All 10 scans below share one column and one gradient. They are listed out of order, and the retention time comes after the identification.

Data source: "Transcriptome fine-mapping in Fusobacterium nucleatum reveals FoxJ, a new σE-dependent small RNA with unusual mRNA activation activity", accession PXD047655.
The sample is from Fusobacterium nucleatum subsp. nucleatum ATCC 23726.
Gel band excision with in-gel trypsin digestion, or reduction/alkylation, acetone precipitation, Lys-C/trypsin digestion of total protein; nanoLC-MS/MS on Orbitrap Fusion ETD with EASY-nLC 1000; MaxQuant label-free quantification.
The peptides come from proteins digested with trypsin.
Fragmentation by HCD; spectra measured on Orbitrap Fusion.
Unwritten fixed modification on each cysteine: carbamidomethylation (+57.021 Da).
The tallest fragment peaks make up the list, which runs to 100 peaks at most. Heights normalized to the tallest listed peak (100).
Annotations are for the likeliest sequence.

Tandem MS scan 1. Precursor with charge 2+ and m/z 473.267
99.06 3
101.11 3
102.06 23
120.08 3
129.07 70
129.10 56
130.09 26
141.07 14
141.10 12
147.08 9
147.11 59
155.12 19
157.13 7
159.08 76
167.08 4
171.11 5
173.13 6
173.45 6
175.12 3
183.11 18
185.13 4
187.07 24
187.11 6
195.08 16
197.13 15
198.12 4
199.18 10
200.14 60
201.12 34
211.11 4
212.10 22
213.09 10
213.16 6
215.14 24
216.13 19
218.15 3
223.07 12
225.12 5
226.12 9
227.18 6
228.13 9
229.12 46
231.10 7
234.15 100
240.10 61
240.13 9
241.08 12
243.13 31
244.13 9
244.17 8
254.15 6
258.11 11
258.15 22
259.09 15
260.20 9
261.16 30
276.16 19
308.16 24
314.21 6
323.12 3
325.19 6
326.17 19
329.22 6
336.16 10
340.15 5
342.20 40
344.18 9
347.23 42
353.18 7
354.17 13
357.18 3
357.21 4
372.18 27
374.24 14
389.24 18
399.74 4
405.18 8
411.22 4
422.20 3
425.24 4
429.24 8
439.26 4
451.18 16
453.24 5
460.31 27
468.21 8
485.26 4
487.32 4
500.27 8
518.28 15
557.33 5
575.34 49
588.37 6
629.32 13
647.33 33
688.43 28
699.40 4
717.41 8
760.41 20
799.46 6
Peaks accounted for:
101.11: K immonium
102.06: a1
129.10: y1-H2O
130.09: y1-NH3
147.11: y1
216.13: y2-H2O
234.15: y2
240.10: b2-H2O
241.08: b2-NH3
258.11: b2
314.21: internal LLS
329.22: y3-H2O
342.20: internal IDL
347.23: y3
353.18: b3-H2O
354.17: b3-NH3
357.18: internal QID
399.74: y7-H2O++
429.24: internal DLLS
460.31: y4
468.21: b4-H2O
557.33: y5-H2O
575.34: y5
688.43: y6
799.46: y7-NH3
Candidate sequences:
1. EQIDLLSK (0.99)
Another precursor seems to contribute: DALEELEK, charge 2, m/z 473.74; its peaks: b2 187.07, y2 276.16, y3 389.24, y4 518.28, y5 647.33, y6 760.41
Recorded at 66.8 min

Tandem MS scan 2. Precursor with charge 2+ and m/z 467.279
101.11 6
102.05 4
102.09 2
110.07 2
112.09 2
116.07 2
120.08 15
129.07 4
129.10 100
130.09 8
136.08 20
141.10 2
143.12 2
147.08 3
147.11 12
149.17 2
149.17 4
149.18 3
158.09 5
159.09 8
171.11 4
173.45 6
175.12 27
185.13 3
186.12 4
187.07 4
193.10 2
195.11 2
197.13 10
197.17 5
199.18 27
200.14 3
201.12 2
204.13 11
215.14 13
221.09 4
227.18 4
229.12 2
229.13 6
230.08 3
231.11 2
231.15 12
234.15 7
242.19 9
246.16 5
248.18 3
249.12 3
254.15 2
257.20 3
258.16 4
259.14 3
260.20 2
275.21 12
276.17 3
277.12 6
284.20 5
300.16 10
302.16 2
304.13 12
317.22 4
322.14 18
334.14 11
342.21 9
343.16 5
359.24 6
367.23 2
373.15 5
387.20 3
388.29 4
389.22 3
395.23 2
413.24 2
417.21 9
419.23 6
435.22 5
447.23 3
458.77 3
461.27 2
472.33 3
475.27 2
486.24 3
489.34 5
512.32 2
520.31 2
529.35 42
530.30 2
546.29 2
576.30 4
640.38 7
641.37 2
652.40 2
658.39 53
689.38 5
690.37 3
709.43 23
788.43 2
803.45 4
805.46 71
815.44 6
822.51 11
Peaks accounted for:
101.11: a1
102.05: E immonium
112.09: R-NH3 immonium
120.08: F immonium
158.09: y1-NH3
175.12: y1
229.13: y2-NH3
246.16: y2
248.18: a2
258.16: b2-H2O
259.14: b2-NH3
276.17: b2
284.20: internal GIL
300.16: internal EGI
334.14: internal FEG
342.21: y3-NH3
359.24: y3
387.20: b3-H2O
413.24: internal EGIL
447.23: internal FEGI
458.77: parent-NH3++
472.33: y4
512.32: y5-NH3
529.35: y5
640.38: y6-H2O
641.37: y6-NH3
658.39: y6
788.43: y7-NH3
805.46: y7
Candidate sequences:
1. KFEGILAR (0.99)
Recorded at 56.8 min

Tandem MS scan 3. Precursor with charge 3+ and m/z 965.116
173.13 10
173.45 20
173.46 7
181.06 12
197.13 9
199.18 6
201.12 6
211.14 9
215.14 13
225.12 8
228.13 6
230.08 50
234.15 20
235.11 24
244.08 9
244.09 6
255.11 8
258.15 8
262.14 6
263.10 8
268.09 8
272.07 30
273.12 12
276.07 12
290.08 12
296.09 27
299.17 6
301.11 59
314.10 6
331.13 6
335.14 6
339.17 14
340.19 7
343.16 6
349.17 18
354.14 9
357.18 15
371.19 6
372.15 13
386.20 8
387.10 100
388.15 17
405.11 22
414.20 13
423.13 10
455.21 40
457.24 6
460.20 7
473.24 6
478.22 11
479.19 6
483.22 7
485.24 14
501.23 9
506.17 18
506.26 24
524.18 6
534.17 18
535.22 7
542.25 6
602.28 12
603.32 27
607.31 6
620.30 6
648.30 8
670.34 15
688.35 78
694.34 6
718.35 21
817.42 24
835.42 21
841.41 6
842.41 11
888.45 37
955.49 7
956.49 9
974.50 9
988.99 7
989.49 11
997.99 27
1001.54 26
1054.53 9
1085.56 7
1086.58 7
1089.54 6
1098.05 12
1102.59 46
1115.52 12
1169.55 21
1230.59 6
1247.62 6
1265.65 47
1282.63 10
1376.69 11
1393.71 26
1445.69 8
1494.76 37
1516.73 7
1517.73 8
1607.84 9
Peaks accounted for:
173.13: internal SI-CO
197.13: internal LT-H2O
201.12: internal SI
215.14: internal LT
235.11: internal FS
244.09: internal NE
255.11: internal GTN-H2O
258.15: y2-H2O
263.10: internal DF
272.07: b2-H2O
273.12: internal GTN
276.07: internal CD
290.08: b2
331.13: internal TND
343.16: internal NDL
386.20: internal IGTN
387.10: b3-H2O
388.15: internal GTND
405.11: b3
423.13: internal CDF
506.26: internal LTQY
534.17: b4-H2O
603.32: y5
688.35: y12-H2O++
718.35: y6
817.42: y7
888.45: y8
988.99: y18-H2O++
989.49: y18-NH3++
997.99: y18++
1001.54: y9
1054.53: y19++
1085.56: y10-NH3
1086.58: y10-NH3 13C
1089.54: y20-NH3++
1098.05: y20++
1102.59: y10
1265.65: y11
1376.69: y12-NH3
1393.71: y12
1494.76: y13
1607.84: y14
Candidate sequences:
1. ECDFFSIGTNDLTQYTLAVDRGNEK (0.99)
Another precursor seems to contribute: DGGAIAYLGNYFPLEDSK, charge 2, m/z 965.46; its peaks: b3 230.08, y2 234.15, b4 301.11, y3 349.17, b5 414.20, y4 478.22, b6 485.24, b7 648.30, y7 835.42, y10 1169.55, y11 1282.63, y12 1445.69, y13 1516.73
Recorded at 113.8 min

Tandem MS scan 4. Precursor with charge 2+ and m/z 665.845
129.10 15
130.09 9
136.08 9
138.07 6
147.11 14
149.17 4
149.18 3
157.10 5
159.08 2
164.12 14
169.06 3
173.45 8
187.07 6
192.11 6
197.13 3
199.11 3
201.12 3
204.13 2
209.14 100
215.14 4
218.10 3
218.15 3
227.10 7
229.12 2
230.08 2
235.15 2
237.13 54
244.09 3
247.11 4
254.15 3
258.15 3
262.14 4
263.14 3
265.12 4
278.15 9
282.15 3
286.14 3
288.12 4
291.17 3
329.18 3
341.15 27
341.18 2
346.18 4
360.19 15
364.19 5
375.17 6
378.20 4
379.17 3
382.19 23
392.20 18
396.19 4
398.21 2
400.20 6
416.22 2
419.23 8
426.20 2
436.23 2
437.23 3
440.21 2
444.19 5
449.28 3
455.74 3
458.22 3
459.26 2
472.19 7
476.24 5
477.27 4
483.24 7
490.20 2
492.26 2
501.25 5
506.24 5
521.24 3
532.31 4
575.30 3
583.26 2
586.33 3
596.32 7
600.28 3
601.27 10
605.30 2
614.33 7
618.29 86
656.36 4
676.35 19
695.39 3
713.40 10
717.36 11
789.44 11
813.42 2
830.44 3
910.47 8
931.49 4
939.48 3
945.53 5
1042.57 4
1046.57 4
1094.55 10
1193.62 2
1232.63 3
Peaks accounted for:
129.10: y1-H2O
130.09: y1-NH3
136.08: Y immonium
147.11: y1
197.13: internal VP
199.11: internal PE-CO
209.14: a2
215.14: internal TI
227.10: internal PE
235.15: internal VY-CO
237.13: b2
244.09: internal EN
247.11: internal YT-H2O
263.14: internal VY
265.12: internal YT
278.15: y2
341.15: internal PEN
346.18: internal VYT-H2O
360.19: internal YTI-H2O
364.19: internal VYT
375.17: y3-NH3
378.20: internal YTI
382.19: b3-H2O
392.20: y3
400.20: b3
440.21: internal VPEN
472.19: internal PENM
477.27: internal VYTI
483.24: b4-H2O
501.25: b4
521.24: y4
586.33: a5
596.32: b5-H2O
600.28: y5-H2O
601.27: y5-NH3
614.33: b5
618.29: y5
695.39: b6-H2O
713.40: b6
717.36: y6
813.42: y7-NH3
830.44: y7
931.49: y8
1094.55: y9
1193.62: y10
Candidate sequences:
1. HVYTIVPENMK (0.99)
Recorded at 62.7 min

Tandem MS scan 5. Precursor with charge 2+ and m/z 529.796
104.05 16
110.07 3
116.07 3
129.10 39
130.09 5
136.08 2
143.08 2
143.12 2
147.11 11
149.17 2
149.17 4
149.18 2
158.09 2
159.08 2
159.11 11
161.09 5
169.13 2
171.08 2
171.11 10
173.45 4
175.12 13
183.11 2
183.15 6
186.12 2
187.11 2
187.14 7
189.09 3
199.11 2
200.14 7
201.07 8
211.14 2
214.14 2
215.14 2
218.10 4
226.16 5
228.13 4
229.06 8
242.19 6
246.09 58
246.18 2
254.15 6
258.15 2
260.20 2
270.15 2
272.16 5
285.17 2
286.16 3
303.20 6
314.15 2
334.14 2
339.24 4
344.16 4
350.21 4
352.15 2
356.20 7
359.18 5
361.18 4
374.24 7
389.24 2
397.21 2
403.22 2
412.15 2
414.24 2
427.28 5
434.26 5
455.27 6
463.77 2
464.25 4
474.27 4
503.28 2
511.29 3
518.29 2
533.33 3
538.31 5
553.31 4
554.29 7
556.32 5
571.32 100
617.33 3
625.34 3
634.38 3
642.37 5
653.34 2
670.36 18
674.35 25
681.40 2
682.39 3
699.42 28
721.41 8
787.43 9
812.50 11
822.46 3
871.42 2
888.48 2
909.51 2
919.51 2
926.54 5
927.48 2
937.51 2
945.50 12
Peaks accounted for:
129.10: y1-H2O
130.09: y1-NH3
143.12: a2
147.11: y1
171.11: b2
246.18: y2
254.15: b3-H2O
272.16: b3
303.20: y3
374.24: y4
464.25: y10-H2O++
503.28: y5
617.33: y6
674.35: y7
787.43: y8
888.48: y9
927.48: y10-H2O
945.50: y10
Candidate sequences:
1. IGTLGNEAGVK (0.99)
Another precursor seems to contribute: RQAVTNPTSTVSSIK, charge 3, m/z 530.30; its peaks: y2 260.20, b2 285.17, b3 356.20, y4 434.26, b4 455.27, y5 533.33, b5 556.32, y6 634.38, b6 670.36, y7 721.41, y8 822.46, y9 919.51
Recorded at 47.7 min

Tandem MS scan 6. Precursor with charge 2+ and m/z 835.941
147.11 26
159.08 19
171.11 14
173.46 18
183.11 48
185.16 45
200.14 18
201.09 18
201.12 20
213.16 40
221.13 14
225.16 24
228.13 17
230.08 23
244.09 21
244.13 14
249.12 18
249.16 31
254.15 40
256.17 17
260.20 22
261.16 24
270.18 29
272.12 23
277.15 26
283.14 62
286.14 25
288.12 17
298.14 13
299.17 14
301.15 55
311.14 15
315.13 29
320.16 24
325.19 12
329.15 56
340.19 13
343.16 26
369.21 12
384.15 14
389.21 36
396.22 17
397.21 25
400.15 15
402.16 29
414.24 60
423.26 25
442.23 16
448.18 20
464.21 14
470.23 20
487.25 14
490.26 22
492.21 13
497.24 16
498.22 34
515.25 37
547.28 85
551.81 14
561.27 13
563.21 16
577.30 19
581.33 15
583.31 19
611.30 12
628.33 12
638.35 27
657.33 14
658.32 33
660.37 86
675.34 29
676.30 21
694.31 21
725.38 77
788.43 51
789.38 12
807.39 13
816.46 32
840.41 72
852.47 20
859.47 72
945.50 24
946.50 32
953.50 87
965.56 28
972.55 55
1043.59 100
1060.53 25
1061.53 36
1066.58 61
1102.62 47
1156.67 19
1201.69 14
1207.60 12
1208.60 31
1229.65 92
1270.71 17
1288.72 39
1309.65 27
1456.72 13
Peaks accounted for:
147.11: y1
171.11: b2
230.08: internal GDG
260.20: y2
272.12: internal DGV
286.14: b3
320.16: internal GVY
329.15: internal GDGV
343.16: b4
414.24: a5
423.26: y3
442.23: b5
581.33: y5
638.35: y6
725.38: y7
840.41: y8
953.50: y9
1066.58: y10
1229.65: y11
Candidate sequences:
1. IGDGVYLLDSGGTYLK (0.90)
Another precursor seems to contribute: ISAENIALALQGTGANK, charge 2, m/z 835.96; its peaks: b2 201.12, y2 261.16, y4 389.21, y5 490.26, b5 515.25, y6 547.28, b6 628.33, y7 675.34, y8 788.43, y9 859.47, y10 972.55, y11 1043.59, y12 1156.67, y13 1270.71
Recorded at 98.0 min

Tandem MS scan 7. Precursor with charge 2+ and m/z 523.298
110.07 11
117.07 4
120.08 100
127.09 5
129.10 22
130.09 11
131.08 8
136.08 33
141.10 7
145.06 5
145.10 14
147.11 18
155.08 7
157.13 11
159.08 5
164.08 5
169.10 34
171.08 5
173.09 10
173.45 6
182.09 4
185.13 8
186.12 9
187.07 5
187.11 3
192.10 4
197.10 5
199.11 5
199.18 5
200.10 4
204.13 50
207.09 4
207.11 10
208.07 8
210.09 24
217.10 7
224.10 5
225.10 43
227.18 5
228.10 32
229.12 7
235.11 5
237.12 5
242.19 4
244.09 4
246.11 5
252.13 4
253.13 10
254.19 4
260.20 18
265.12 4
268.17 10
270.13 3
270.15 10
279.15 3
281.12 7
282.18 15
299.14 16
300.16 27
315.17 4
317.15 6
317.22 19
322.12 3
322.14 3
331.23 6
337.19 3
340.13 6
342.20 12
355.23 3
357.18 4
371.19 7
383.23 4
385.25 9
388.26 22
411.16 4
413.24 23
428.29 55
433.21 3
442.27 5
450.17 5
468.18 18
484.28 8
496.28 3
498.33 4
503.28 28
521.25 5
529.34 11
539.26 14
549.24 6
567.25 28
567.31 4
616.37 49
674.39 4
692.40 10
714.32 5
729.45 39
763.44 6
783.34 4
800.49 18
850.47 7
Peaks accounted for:
117.07: a2
129.10: y1-H2O
130.09: y1-NH3
145.06: b2
147.11: y1
186.12: y2-H2O
187.11: y2-NH3
204.13: y2
228.10: b3-H2O
246.11: b3
299.14: b4-H2O
300.16: internal LDA
317.15: b4
317.22: y3
342.20: internal LLD
357.18: internal DAIG
388.26: y4
413.24: internal ALLD
442.27: y9-H2O++
503.28: y5
616.37: y6
729.45: y7
800.49: y8
Candidate sequences:
1. GSTALLDAIGK (0.99)
Recorded at 79.6 min

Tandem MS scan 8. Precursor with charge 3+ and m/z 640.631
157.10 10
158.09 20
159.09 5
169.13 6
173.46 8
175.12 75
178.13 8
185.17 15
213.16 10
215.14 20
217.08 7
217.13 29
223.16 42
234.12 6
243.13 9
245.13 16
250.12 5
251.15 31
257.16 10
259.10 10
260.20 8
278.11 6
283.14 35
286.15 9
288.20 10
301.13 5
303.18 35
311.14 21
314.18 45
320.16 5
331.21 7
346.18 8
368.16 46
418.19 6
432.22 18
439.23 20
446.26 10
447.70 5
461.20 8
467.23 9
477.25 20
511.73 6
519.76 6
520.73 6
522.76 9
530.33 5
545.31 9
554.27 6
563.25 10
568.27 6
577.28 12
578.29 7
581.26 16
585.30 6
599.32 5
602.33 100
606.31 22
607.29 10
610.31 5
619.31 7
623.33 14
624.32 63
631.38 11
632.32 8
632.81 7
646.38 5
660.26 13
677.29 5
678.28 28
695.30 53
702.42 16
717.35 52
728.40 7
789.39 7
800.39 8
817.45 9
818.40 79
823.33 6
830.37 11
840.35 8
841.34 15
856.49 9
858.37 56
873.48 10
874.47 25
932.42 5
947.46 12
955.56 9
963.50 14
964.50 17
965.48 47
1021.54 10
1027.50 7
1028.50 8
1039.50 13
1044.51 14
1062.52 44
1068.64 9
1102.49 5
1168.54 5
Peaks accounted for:
158.09: y1-NH3
175.12: y1
215.14: internal LE-CO
217.08: internal TD
217.13: internal PF-CO
243.13: internal LE
245.13: internal PF
250.12: internal YN-CO
278.11: internal YN
286.15: y2-NH3
303.18: y2
346.18: internal PFT
418.19: b4
432.22: y3
461.20: internal PFTD
522.76: y9-H2O++
545.31: y4
563.25: b5-H2O
581.26: b5
585.30: y5-NH3
602.33: y5
677.29: b6-H2O
678.28: b6-NH3
695.30: b6
717.35: y6
800.39: y7-H2O
818.40: y7
830.37: a7
840.35: b7-H2O
841.34: b7-NH3
858.37: b7
947.46: y8-H2O
965.48: y8
1044.51: y9-H2O
1062.52: y9
1102.49: b9
Candidate sequences:
1. KSDSYNYPFTDGLEQR (0.99)
Recorded at 75.3 min

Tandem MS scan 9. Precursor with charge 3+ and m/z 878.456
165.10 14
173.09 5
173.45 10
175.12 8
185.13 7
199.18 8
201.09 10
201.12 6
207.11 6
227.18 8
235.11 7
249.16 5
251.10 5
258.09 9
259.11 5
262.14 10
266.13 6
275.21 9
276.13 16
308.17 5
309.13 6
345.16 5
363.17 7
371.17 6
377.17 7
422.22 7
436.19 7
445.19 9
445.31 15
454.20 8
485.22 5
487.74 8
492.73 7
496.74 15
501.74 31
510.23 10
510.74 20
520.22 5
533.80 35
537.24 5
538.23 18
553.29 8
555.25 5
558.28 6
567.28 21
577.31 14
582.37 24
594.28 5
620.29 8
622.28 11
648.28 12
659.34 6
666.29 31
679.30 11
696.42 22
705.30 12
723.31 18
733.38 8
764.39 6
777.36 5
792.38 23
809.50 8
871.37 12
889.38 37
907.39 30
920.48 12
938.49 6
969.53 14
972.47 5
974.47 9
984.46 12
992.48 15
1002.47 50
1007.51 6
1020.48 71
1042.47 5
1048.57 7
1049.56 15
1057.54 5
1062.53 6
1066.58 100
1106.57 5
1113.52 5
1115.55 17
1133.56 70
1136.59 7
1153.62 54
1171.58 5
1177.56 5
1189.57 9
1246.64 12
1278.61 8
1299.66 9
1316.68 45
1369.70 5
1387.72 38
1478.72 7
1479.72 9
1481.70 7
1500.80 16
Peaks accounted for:
173.09: a2
185.13: internal IA
199.18: internal II-CO
201.09: b2
201.12: internal SI
207.11: internal AY-CO
227.18: internal II
235.11: internal AY
251.10: internal YS
258.09: internal PC
266.13: internal HQ
275.21: y2
308.17: internal HGI
309.13: internal NHG
371.17: internal PCI
422.22: internal INHG
445.19: b9-H2O++
445.31: y4
454.20: b9++
485.22: internal PCIN
501.74: b10-H2O++
510.23: a5
510.74: b10++
520.22: b5-H2O
533.80: y9++
538.23: b5
558.28: b11-H2O++
567.28: b11++
577.31: y10++
582.37: y5
622.28: internal PCINH
648.28: b6-H2O
659.34: b13++
666.29: b6
679.30: internal PCINHG
696.42: y6
705.30: b7-H2O
723.31: b7
809.50: y7
889.38: b9-H2O
907.39: b9
969.53: y8
992.48: a10
1002.47: b10-H2O
1020.48: b10
1048.57: y19++
1049.56: y9-NH3
1066.58: y9
1115.55: b11-H2O
1133.56: b11
1136.59: y10-NH3
1153.62: y10
1171.58: b22-NH3++
1246.64: b12
1299.66: b13-H2O
1316.68: y11
1369.70: y12-H2O
1387.72: y12
1500.80: y13
Candidate sequences:
1. EAEAHQGPSIIIAYSPCINHGIKK (0.99)
Recorded at 75.8 min

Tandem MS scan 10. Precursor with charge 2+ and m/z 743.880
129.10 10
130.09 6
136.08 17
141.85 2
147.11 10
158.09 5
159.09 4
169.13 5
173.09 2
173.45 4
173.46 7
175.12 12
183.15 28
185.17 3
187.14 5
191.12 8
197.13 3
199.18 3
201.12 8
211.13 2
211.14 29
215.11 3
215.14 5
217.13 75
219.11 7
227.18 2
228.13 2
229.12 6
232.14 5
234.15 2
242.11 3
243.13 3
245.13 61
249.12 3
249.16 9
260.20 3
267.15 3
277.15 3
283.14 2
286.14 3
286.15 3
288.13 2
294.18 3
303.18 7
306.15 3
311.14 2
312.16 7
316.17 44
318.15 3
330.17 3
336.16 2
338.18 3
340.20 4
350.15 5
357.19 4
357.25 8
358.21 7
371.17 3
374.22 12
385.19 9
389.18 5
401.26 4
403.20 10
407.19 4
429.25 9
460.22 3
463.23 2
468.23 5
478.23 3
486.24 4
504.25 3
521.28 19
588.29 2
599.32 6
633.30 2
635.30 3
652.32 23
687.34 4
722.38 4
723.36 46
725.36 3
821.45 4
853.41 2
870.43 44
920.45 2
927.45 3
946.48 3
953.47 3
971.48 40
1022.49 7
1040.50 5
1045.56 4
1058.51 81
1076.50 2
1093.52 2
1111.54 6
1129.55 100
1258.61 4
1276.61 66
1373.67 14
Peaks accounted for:
158.09: y1-NH3
175.12: y1
183.15: a2
191.12: internal FA-CO
211.14: b2
215.11: y2-NH3
217.13: internal PF-CO
219.11: internal FA
232.14: y2
245.13: internal PF
249.12: internal TF
286.15: y3-NH3
288.13: internal FAS-H2O
303.18: y3
306.15: internal FAS
316.17: internal PFA
318.15: internal STF-H2O
336.16: internal STF
340.20: b3-H2O
350.15: internal FAM
357.19: y4-NH3
358.21: b3
374.22: y4
401.26: a4
403.20: internal PFAS
407.19: internal FAST
429.25: b4
504.25: y5-NH3
521.28: y5
599.32: b6-H2O
635.30: y6-NH3
652.32: y6
687.34: y13++
723.36: y7
853.41: y8-NH3
870.43: y8
953.47: y9-H2O
971.48: y9
1040.50: y10-H2O
1058.51: y10
1111.54: y11-H2O
1129.55: y11
1258.61: y12-H2O
1276.61: y12
1373.67: y13
Candidate sequences:
1. IPFASTFAMFAAGR (0.99)
Recorded at 121.5 min